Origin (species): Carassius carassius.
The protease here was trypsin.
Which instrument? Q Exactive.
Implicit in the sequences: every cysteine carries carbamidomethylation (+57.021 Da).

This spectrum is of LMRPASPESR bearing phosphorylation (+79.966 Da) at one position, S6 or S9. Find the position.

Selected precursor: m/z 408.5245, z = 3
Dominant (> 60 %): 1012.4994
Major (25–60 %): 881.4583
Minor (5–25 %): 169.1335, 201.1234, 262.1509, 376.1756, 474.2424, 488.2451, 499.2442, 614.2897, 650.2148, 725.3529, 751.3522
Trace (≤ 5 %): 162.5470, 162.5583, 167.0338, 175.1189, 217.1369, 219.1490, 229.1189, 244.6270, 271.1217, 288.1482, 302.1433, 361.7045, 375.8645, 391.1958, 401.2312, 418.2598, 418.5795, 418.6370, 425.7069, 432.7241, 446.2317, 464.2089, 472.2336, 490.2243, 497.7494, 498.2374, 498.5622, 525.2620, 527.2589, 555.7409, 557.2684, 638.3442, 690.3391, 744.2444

S6, not S9, is consistent with y2 at 262.1509, y3 at 391.1958 and y4 at 488.2451. site: S6 | peptide: LMRPAS[+79.9663]PESR.

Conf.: 99%
Labelled peaks: y1 (175.1189), y2 (262.1509), y3 (391.1958), y4 (488.2451), y4^2 (244.6270), y8^2 (490.2243), y9^2 (555.7409), b3 (401.2312), b3^2 (201.1234), y5-H3PO4 (557.2684), y7-H3PO4 (725.3529), y8-H3PO4 (881.4583), y9-H3PO4 (1012.4994), b6-H3PO4 (638.3442), b8-H3PO4^2 (432.7241), a2 (217.1369), parent-H3PO4^3 (375.8645), internal MR (288.1482)